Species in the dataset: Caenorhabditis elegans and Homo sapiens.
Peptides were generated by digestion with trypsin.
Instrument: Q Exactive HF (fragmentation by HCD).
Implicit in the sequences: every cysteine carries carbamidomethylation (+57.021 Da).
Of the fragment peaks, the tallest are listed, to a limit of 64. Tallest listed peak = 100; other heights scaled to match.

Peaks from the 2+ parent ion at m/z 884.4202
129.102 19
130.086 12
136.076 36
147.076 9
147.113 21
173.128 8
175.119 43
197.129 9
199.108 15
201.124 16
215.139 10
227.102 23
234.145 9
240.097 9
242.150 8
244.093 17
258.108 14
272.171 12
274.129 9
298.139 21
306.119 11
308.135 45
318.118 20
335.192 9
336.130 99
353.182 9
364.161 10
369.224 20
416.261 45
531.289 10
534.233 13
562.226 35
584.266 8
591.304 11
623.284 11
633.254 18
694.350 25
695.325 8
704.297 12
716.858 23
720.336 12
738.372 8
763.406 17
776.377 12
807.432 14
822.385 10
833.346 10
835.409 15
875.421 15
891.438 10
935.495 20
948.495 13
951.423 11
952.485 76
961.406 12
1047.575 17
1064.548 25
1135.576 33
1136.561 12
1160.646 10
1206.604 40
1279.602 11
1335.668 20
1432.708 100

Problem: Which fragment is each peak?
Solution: 175.119 -> y1 +R | 416.261 -> y3 +LQ | 531.289 -> y4 +D | 694.350 -> y5 +Y | 807.432 -> y6 +I | 935.495 -> y7 +Q | 1064.548 -> y8 +E | 1135.576 -> y9 +A | 1206.604 -> y10 +A | 1335.668 -> y11 +E | 1432.708 -> y12 +P | 716.858 -> y12^2 | 336.130 -> b3 +[Gln->pyro-Glu]-QSH | 562.226 -> b5 +PE | 633.254 -> b6 +A | 704.297 -> b7 +A | 833.346 -> b8 +E | 961.406 -> b9 +Q | 776.377 -> y13-H2O^2 | 318.118 -> b3-H2O | 308.135 -> a3 | 534.233 -> a5 | 875.421 -> prec-H2O^2 | 199.108 -> int. PE-CO | 227.102 -> int. PE | 240.097 -> int. EQ-H2O | 242.150 -> int. QI | 258.108 -> int. EQ | 298.139 -> int. PEA | 364.161 -> int. HPE | 136.076 -> imm(Y)

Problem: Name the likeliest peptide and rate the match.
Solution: [Gln->pyro-Glu]-QSHPEAAEQIYDLQR [secure, 99%]

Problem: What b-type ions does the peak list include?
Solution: b3, b5, b6, b7, b8 and b9.

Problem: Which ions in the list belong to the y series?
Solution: y1, y3, y4, y5, y6, y7, y8, y9, y10, y11 and y12.

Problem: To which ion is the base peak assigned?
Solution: Ion: y12. m/z: 1432.708. Corresponds to the last 12 residues (PEAAEQIYDLQR), charge 1+.